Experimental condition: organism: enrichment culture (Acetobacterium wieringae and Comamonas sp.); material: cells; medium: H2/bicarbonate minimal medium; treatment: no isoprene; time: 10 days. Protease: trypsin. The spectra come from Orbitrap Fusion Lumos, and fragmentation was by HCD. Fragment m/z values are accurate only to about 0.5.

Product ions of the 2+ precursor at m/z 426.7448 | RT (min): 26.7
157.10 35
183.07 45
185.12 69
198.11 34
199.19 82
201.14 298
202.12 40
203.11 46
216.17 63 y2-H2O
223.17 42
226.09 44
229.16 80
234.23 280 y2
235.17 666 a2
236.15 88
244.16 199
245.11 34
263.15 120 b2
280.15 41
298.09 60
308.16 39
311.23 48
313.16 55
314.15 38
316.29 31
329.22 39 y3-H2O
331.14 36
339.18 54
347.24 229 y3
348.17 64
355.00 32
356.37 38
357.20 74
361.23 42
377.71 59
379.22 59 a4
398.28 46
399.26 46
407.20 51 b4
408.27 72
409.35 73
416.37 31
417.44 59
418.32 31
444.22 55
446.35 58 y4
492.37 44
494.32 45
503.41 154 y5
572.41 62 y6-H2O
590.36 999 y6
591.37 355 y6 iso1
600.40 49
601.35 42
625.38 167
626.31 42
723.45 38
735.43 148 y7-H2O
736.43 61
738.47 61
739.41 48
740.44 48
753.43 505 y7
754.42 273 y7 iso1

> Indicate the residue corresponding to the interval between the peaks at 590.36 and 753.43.
The peaks are 163.07 apart, matching tyrosine (Y) with residue mass 163.06.

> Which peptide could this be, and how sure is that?
VYSGVLSK
Posterior probability: 99%
Lower-ranked matches: none in contention

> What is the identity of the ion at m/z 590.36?
m/z: 590.36 | Ion: y6 | Description: the last 6 residues (SGVLSK), charge 1+

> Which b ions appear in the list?
b2 and b4.

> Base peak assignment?
m/z 590.36 is due to y6, that is, the last 6 residues (SGVLSK), charge 1+.